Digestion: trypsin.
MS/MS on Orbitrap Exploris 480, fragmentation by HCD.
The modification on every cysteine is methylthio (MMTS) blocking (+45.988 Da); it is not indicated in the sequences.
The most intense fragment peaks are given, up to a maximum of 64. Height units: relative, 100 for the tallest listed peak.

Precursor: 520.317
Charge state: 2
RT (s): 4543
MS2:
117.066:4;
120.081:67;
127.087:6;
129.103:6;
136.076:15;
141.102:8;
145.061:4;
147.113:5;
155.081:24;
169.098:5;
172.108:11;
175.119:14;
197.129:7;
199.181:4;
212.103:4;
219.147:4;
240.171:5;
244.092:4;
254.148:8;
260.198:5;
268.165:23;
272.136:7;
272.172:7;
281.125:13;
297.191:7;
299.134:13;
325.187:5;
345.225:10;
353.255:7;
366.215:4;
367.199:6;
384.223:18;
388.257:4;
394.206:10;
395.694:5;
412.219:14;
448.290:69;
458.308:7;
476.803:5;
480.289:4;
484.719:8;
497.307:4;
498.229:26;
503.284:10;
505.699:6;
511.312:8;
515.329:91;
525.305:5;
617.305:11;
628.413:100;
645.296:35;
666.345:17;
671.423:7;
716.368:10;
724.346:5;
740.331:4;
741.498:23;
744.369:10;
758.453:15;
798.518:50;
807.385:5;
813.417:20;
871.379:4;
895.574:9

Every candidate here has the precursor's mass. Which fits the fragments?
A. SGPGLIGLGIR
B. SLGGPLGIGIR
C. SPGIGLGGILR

A, namely SGPGLIGLGIR. Matched b and y fragment ions: 14 for A, 8 for B and 8 for C.

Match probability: 99%
Assignments: 175.12 [y1 +R] | 345.23 [y3 +GI] | 458.31 [y4 +L] | 515.33 [y5 +G] | 628.41 [y6 +I] | 741.50 [y7 +L] | 798.52 [y8 +G] | 895.57 [y9 +P] | 448.29 [y9++] | 476.80 [y10++ +G] | 145.06 [b2 +SG] | 299.13 [b4 +PG] | 412.22 [b5 +L] | 525.31 [b6 +I] | 281.13 [b4-H2O] | 394.21 [b5-H2O] | 117.07 [a2] | 384.22 [a5] | 497.31 [a6] | 511.31 [prec-H2O++] | 127.09 [internal GP-CO] | 155.08 [internal GP] | 212.10 [internal GPG] | 268.17 [internal PGL] | 325.19 [internal GPGL]